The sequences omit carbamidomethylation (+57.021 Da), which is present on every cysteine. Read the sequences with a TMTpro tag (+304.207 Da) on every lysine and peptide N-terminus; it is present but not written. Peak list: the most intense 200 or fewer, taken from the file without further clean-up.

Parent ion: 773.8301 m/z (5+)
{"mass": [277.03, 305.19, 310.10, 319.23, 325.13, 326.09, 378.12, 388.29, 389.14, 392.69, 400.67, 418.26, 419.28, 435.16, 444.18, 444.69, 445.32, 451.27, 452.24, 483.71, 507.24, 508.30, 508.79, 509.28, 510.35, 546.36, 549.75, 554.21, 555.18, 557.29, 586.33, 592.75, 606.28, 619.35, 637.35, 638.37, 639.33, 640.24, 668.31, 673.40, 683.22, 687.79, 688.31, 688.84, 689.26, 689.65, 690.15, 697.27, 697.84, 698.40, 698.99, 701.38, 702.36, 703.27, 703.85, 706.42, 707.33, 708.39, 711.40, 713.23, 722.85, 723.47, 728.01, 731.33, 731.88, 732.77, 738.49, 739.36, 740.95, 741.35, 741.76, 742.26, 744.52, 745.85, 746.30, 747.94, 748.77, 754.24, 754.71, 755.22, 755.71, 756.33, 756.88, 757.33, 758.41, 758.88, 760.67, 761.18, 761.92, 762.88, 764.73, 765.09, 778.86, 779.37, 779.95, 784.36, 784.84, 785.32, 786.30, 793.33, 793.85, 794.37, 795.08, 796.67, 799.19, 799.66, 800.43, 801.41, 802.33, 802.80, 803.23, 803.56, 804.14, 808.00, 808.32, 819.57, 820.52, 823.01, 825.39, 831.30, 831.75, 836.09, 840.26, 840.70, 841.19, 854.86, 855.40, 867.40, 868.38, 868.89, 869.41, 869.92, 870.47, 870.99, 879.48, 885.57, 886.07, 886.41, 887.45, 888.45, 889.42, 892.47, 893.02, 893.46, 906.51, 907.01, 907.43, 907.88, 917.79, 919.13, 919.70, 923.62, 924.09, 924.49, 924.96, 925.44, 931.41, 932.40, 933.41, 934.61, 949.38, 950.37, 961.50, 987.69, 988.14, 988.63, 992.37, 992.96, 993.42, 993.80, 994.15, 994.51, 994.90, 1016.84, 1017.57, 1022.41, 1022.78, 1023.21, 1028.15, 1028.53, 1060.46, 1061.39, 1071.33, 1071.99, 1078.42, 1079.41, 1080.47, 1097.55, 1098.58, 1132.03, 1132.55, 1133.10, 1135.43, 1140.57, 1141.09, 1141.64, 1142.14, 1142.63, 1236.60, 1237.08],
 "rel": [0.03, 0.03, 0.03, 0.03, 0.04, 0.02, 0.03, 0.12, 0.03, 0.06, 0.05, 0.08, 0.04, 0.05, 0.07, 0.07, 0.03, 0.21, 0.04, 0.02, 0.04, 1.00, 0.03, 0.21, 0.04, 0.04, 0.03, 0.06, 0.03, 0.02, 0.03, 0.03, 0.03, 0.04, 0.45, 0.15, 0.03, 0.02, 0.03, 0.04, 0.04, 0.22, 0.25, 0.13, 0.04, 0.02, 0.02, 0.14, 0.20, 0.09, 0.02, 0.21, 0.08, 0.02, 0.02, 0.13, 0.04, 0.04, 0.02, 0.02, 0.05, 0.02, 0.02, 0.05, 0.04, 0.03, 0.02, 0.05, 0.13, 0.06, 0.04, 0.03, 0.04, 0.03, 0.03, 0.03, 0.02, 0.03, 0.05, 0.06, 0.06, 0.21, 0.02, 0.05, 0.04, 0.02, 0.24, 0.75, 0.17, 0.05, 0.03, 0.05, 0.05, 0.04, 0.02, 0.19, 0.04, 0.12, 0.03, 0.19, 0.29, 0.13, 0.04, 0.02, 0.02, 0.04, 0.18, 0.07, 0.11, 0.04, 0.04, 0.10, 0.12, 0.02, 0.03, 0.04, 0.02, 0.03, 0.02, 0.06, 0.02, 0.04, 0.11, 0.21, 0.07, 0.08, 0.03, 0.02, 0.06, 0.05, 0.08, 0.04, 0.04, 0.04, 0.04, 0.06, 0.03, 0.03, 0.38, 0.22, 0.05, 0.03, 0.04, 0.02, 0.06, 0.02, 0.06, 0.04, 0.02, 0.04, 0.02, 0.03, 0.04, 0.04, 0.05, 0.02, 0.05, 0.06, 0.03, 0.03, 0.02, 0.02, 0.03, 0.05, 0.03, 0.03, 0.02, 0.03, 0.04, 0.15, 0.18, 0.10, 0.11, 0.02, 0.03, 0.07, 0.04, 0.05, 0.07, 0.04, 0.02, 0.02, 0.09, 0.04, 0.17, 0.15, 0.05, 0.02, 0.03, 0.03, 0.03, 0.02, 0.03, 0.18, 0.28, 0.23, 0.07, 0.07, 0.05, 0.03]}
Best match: LPADVSPINYSLCLKPDLLDFTFEGK
Probability: 99%
PTMs: only the fixed ones; Elemental formula: C160[13C]21H285N33[15N]6O50S; Calculated monoisotopic mass: 3864.1205 Da; Precursor mass error: -1.6 ppm; Matched intensity: 27%; Cleavages seen: 11 of 25; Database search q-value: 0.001; Protein match: Puromycin-sensitive aminopeptidase (NPEPPS, P55786); Organism: Homo sapiens
Assigned peaks: 508.30 [y2], 637.35 [y3], 887.45 [b6], 1141.09 [b15(2+)], 888.45 [b6 M+1], 687.79 [b10(2+) or y9(2+)], 451.27 [y1], 701.38 [b4], 784.36 [y4], 800.43 [b5], 638.37 [y3 M+1], 993.80 [y20(3+)], 802.33 [y15(3+)], 418.26 [b1], 702.36 [b4 M+1], 801.41 [b5 M+1], 452.24 [y1 M+1], 586.33 [b3]

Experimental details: Sample: Homo sapiens. Sample details: strain: Ramos; material: cells; extract: streptavidin enrichment of probe-labelled proteins (protein-directed ABPP); method: TMT multiplex, MS3, Orbitrap; multiplexed conditions: DMSO or competitors FWG-1A, FWG-1B, FWG-2A, FWG-2B (50 µM, 3 h) followed by alkyne probes FWG-3A, FWG-3B, FWG-4A, FWG-4B (10 µM, 1 h); fraction: 10. The proteins had been digested by trypsin. The fragmentation method was CID. MS2 resolution: low (0.5 m/z tolerance).